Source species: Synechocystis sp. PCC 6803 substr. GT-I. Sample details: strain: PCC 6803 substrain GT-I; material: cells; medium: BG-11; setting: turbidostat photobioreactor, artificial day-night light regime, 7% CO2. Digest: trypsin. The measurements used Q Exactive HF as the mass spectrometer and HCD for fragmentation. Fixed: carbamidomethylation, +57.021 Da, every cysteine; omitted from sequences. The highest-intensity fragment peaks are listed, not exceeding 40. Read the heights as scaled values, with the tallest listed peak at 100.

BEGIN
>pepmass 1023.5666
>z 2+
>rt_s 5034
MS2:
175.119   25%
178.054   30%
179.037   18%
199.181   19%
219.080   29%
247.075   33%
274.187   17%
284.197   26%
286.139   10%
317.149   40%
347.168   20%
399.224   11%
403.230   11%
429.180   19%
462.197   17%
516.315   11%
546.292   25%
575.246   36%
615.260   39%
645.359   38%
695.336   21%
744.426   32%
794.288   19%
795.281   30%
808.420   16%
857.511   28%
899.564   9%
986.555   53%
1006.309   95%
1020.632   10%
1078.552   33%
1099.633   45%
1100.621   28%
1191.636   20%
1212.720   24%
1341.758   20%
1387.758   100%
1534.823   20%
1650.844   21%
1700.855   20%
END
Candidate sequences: {"LLGLDFPVIAQAIASFN(deam)GAK": "70%"}
Observed mass: 2045.119 Da
Fragment matches: 695.336 is y7, 808.420 is y8, 1078.552 is y11, 1191.636 is y12, 1387.758 is y14, 1534.823 is y15, 284.197 is b3, 199.181 is a2, 286.139 is int(GLD), 399.224 is int(LGLD)